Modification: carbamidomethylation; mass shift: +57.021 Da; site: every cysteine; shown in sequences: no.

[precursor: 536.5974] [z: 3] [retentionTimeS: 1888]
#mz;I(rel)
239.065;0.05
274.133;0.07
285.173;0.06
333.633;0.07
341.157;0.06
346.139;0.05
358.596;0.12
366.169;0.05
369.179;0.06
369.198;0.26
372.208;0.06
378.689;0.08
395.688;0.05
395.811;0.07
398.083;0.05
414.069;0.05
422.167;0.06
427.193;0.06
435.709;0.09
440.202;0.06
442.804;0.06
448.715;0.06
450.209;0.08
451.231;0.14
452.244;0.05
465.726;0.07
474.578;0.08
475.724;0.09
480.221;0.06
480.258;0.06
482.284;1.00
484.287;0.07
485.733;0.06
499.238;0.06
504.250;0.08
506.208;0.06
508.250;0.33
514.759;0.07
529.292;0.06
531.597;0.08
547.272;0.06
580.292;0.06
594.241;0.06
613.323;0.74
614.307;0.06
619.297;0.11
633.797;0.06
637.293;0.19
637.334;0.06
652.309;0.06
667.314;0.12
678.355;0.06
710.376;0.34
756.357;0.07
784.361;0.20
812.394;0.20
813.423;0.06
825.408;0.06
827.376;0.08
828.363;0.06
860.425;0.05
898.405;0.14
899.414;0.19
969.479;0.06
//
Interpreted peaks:
y3 369.20
y4 482.28
y5 613.32
y6 710.38
y10^2 619.30
y12^3 474.58
b5 508.25
b6 637.29
b7 784.36
b8 898.41
a5 480.26
int ALHE 451.23
Proposed sequence: ADALHEFNPMLGHR
Confidence: 99%
Could also be: none
Chemical formula: C70H106N22O20S | Calculated mass: 1606.7674 Da | Precursor mass error: +1.8 ppm | Matched intensity: 49% | Backbone bonds with an ion: 9 of 13 | From protein: Pyruvate, phosphate dikinase (ppdK, Q57EM2) | Residues: 665-678 | Residues whose order the peaks leave open: A1-D2, A3-L4, G12-R14

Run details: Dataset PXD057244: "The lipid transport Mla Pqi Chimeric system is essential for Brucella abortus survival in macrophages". The sample analysed here came from Brucella abortus. Conditions of this sample: material: cell lysate; extract: Strep-tag affinity pull-down of MpcA (MagStrep XT beads). The digestion used trypsin. Instrument of acquisition: timsTOF Pro.